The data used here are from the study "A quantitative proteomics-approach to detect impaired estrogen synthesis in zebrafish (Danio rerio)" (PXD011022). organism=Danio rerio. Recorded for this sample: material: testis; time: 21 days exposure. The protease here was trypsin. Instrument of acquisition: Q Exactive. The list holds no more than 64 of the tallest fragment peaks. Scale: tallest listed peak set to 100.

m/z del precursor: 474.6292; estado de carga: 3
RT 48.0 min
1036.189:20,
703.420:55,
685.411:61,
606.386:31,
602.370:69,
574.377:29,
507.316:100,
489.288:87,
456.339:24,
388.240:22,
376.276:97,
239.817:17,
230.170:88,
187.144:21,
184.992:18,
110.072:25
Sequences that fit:
  (+229.16)-GTTITLVMK(+229.16)	secure, 99%
Mods: a TMT 6/10/11-plex tag on the N-terminus and a TMT 6/10/11-plex tag on K9
Calculated mass: 1420.8729 Da
Explained intensity: 84%
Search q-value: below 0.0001
Species: Danio rerio
Order taken from the database: G1-T2
Ion assignments: 230.170: tag ion, 376.276: y1, 388.240: b2, 489.288: b3, 507.316: y2, 574.377: a4, 602.370: b4, 606.386: y3, 685.411: b5-18, 703.420: b5